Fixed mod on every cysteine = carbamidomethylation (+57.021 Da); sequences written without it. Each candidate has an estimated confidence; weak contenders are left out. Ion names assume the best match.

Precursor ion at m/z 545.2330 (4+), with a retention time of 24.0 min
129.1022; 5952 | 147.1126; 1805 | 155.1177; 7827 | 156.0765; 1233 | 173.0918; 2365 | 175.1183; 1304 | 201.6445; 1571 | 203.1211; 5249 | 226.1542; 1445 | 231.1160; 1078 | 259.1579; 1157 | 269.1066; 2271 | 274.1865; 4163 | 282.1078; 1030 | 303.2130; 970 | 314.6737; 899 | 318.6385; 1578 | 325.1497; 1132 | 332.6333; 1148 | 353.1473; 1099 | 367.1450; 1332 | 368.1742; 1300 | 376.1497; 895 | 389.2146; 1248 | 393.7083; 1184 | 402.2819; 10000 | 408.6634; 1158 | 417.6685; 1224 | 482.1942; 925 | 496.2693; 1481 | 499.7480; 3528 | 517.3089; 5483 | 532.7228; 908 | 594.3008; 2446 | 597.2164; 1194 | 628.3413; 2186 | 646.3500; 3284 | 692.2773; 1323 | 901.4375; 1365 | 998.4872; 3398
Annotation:
147.1126  y1
303.2130  y2
402.2819  y3
201.6445  y3²⁺
517.3089  y4
259.1579  y4²⁺
646.3500  y5
231.1160  b2
368.1742  b3
129.1022  y1-H2O
628.3413  y5-H2O
314.6737  y5-H2O²⁺
393.7083  y7-H3PO4²⁺
901.4375  y8-H3PO4
998.4872  y9-H3PO4
499.7480  y9-H3PO4²⁺
482.1942  b8-H2O²⁺
532.7228  b9-H2O²⁺
203.1211  a2
269.1066  internal MH
Peptide matches:
  VMHTQCHSTPDS[Phospho]AEDVRK (prob. 99%)
Chemical formula: C84H137N28O34PS2; Share of listed intensity explained: 60%; Bonds covered: 7 of 17; From protein: Alpha-2-HS-glycoprotein (Ahsg, P29699); Residues: 127-144; Taxon: Mus musculus; Residues the ladder does not order: V1-M2, T4-A13

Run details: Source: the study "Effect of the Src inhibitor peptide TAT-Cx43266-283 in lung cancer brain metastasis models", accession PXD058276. Organism: Mus musculus. The study tests whether the Src inhibitor peptide TAT-Cx43266-283 acts against lung cancer brain metastasis, using cancer stem cells from the murine LLC lung cancer line in vitro and as intracranial implants in immunocompetent mice. Phosphoproteomics of cells or brain tumour tissue was used to find signalling pathways changed by the peptide. The sample: extract: phosphopeptides (titanium dioxide enrichment). Proteins were subjected to digestion with trypsin. MS instrument: Q Exactive.